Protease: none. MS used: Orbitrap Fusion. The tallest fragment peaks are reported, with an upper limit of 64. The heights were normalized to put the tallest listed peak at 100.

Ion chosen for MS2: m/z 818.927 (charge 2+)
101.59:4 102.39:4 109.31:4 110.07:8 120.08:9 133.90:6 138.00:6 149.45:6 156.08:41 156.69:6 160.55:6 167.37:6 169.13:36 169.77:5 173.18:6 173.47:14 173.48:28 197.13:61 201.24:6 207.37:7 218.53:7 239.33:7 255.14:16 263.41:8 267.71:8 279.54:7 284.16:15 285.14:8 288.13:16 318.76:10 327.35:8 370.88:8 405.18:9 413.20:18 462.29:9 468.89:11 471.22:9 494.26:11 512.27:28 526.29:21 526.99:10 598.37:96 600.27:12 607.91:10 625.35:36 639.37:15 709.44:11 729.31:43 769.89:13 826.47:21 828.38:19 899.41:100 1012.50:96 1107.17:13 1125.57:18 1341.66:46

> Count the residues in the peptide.
15 amino acid residues.

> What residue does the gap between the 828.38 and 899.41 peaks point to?
gap=71.03; residue=alanine (A); residue mass=71.04

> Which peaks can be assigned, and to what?
imm(H) at 110.07, y1 at 156.08, a2 at 169.13, b2 at 197.13, y2 at 255.14, internal PVS at 284.16, internal PVSE at 413.20, y4 at 471.22, b5-H2O at 494.26, b5 at 512.27, internal PVSEI at 526.29, y5 at 600.27, b6 at 625.35, internal PVSEII at 639.37, y6 at 729.31, y7 at 828.38, y8 at 899.41, y9 at 1012.50, y12 at 1341.66

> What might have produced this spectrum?
  VPVSEIIAVEETDVH | secure, 99%

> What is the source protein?
Ceramide kinase (CERK, Q8TCT0), residues 52 to 66.